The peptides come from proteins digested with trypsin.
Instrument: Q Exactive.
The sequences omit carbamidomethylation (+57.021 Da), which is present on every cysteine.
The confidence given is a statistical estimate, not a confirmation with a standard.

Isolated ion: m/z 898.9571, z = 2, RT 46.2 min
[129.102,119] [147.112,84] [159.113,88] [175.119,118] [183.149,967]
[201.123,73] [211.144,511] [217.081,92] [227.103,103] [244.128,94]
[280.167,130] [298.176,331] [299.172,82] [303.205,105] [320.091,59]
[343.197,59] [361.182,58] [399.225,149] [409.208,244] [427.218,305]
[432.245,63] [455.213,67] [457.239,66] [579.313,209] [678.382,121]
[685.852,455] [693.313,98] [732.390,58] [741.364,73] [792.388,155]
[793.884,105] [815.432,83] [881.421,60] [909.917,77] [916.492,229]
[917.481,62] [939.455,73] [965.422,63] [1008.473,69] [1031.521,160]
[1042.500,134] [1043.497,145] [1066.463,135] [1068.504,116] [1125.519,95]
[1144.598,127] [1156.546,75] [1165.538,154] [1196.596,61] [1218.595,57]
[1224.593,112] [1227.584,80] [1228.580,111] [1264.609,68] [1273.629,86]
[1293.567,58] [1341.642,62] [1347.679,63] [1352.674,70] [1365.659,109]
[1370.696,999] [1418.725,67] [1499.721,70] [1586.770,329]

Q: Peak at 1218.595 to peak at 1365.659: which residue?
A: A difference of 147.064 is observed; it matches phenylalanine (F), residue mass 147.068.

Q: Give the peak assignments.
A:
y1 +K	147.112
y3 +GV	303.205
y4 +E	432.245
y5 +F	579.313
y6 +V	678.382
y7 +H	815.432
y8 +T	916.492
y9 +D	1031.521
y10 +L	1144.598
y11 +E	1273.629
y12 +P	1370.696
y12++	685.852
y13 +E	1499.721
y14 +S	1586.770
y14++	793.884
b2 +PI	211.144
b3 +S	298.176
b4 +E	427.218
b8	881.421
b11 +THV	1218.595
b12 +F	1365.659
y1-H2O	129.102
y12-H2O	1352.674
y13-H2O++	741.364
b3-H2O	280.167
b4-H2O	409.208
a2	183.149
a4	399.225
int(IS)	201.123
int(SE)	217.081
int(EP)	227.103
int(PELD)	455.213

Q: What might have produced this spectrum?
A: {"PISEPELDTHVFEGVK": 0.99}